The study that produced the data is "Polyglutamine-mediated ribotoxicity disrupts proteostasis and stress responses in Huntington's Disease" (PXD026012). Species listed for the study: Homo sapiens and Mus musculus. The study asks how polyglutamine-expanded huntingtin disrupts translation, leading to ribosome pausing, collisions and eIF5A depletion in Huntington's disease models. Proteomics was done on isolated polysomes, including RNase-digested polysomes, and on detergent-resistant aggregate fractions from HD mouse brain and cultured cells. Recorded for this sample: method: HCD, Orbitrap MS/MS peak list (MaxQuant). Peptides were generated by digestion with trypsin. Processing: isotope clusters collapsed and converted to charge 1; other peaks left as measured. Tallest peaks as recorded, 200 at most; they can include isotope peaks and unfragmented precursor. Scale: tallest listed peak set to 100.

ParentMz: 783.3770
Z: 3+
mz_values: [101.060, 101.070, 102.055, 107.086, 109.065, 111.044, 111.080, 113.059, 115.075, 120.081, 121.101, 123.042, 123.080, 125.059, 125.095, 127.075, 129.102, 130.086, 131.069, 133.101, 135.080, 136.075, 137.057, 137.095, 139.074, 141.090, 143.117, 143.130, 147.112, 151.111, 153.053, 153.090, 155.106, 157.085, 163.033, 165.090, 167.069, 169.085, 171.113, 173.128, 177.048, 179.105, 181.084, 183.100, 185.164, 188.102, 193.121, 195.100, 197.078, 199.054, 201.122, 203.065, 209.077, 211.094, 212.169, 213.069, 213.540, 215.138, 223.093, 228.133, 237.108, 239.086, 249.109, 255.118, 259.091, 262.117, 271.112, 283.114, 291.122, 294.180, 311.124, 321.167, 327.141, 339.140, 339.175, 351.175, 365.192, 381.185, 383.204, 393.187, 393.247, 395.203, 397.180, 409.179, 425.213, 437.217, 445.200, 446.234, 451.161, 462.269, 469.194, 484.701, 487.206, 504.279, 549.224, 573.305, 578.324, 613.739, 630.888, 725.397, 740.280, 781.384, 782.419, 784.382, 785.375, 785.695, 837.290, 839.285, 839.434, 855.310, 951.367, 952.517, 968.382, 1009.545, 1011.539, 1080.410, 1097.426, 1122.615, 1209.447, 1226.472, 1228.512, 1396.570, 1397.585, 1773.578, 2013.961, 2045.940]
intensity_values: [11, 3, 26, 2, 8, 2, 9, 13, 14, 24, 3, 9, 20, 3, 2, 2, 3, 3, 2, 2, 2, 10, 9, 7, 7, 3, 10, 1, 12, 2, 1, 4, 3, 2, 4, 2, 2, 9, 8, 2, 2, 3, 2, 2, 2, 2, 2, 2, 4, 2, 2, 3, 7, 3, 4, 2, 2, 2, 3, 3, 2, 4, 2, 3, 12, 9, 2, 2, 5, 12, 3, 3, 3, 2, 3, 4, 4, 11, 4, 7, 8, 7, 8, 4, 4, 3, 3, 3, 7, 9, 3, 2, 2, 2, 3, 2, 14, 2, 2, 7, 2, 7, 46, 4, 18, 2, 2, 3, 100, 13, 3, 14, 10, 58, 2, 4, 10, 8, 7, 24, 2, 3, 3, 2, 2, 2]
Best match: FNSDFEDIEEIGLGGFGQVFK, probability 0.99
PTMs: none; Formula: C108H154N24O35; Calculated mass: 2347.1008 Da; Precursor mass error: +3.5 ppm; Explained intensity: 49%; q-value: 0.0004; Source protein: Interferon-induced, double-stranded RNA-activated protein kinase (Eif2ak2, Q03963); Protein's organism: Mus musculus; Stretches of unproven order: F1-N2, S3-E6, G17-Q18
Labelled peaks: immonium Q 101.070; immonium E 102.055; immonium F 120.081; y1-H2O 129.102; y1-NH3 130.086; IG-CO internal 143.117; y1 147.112; IG internal 171.113; SD internal 203.065; QV internal 228.133; EE internal 259.091; b2 262.117; y2 294.180; y7-NH3++ 383.204; y3 393.247; y4-NH3 504.279; y5 578.324; y6 725.397; b6 740.280; b7-H2O 837.290; y8 839.434; b7 855.310; b8-NH3 951.367; y9 952.517; b8 968.382; y10 1009.545; b9-NH3 1080.410; b9 1097.426; y11 1122.615; b10-NH3 1209.447; b10 1226.472; b12 1396.570; b12 M+1 1397.585